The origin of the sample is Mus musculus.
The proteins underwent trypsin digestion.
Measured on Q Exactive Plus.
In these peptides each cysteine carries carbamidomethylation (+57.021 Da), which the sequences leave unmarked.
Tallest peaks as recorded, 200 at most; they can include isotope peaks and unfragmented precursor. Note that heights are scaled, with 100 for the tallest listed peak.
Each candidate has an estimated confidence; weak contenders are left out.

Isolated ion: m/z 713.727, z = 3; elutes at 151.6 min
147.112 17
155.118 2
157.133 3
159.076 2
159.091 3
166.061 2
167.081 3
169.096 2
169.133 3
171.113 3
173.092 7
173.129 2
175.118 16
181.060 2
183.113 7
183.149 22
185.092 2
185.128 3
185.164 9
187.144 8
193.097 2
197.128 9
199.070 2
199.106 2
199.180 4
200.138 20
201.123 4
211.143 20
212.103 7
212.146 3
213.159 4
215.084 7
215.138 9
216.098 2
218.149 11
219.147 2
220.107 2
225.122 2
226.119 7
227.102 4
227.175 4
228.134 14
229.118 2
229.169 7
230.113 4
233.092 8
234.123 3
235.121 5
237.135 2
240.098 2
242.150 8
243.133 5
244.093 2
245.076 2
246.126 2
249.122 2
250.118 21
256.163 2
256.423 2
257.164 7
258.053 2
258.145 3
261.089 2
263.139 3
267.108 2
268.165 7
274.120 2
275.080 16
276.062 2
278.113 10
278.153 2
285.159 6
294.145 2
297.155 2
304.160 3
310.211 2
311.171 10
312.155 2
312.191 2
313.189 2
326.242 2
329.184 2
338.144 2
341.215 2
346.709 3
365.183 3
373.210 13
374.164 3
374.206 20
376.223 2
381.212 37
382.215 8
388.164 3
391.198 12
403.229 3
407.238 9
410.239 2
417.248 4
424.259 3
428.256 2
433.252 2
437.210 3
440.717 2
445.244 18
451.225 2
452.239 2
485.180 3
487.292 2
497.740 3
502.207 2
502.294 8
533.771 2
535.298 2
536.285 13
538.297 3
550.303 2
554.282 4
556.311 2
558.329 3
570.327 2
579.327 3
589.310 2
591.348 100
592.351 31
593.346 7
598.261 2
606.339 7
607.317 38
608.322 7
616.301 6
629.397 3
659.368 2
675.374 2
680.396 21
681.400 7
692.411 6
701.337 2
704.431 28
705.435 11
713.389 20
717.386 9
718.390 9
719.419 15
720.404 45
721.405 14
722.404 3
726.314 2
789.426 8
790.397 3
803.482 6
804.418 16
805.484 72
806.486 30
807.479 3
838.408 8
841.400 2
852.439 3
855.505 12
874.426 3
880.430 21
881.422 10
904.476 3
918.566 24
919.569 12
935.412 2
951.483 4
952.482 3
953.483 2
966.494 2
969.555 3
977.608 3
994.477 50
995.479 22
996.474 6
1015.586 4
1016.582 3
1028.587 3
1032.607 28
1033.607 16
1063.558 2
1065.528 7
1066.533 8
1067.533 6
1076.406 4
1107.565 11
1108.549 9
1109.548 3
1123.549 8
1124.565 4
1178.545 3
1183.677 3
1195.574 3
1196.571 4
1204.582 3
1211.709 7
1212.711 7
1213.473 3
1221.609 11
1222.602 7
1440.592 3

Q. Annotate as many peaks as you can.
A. y1 = 147.112 | internal AI-CO = 157.133 | b2 = 171.113 | internal LP-CO = 183.149 | internal AI = 185.128 | internal LV-CO = 185.164 | internal IT-CO = 187.144 | internal IT-H2O = 197.128 | y2-H2O = 200.138 | y2-NH3 = 201.123 | internal LP = 211.143 | internal LP M+1 = 212.146 | internal LV = 213.159 | internal IT = 215.138 | y2 = 218.149 | internal NL = 228.134 | internal VH = 237.135 | internal IC-CO = 246.126 | internal HQ[Deamidated] = 267.108 | internal IC = 274.120 | internal CN = 275.080 | b6^2+ = 304.160 | internal NIT-H2O = 311.171 | internal TLP = 312.191 | internal NIT = 329.184 | internal HQ[Deamidated]A = 338.144 | internal LNI = 341.215 | internal PIY = 374.206 | y3 = 381.212 | y3 M+1 = 382.215 | internal ICN = 388.164 | b4 = 407.238 | internal VHQ[Deamidated]A = 437.210 | b8^2+ = 440.717 | internal PIYA = 445.244 | internal HQ[Deamidated]AI = 451.225 | internal LPIY = 487.292 | b9^2+ = 497.740 | internal CNLN = 502.207 | b5 = 536.285 | b10^2+ = 554.282 | a6 = 579.327 | b6-H2O = 589.310 | y5 = 591.348 | y5 M+1 = 592.351 | b6 = 607.317 | b6 M+1 = 608.322 | a7 = 692.411 | y6 = 704.431 | y6 M+1 = 705.435 | b7 = 720.404 | b7 M+1 = 721.405 | b7 M+2 = 722.404 | y7 = 805.484 | y7 M+1 = 806.486 | a8 = 852.439 | b8 = 880.430 | y8 = 918.566 | y8 M+1 = 919.569 | b9 = 994.477 | b9 M+1 = 995.479 | b9 M+2 = 996.474 | y9-NH3 = 1015.586 | y9-NH3 M+1 = 1016.582 | y9 = 1032.607 | y9 M+1 = 1033.607 | b10 = 1107.565 | b11-NH3 = 1204.582 | b11 = 1221.609 | b11 M+1 = 1222.602

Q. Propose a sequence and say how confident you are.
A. GLVHQ[Deamidated]AICNLNITLPIYAK (99%)

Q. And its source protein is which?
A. Ankyrin-2 (Ank2, Q8C8R3), residues 1406 to 1424.

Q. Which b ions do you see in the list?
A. b2, b4, b5, b6, b7, b8, b9, b10 and b11.

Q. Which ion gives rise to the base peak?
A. Identity of m/z 591.348: y5 - the last 5 residues (PIYAK), charge 1+.

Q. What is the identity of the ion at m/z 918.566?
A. Assignment for m/z 918.566: y8, i.e. the last 8 residues (ITLPIYAK), charge 1+.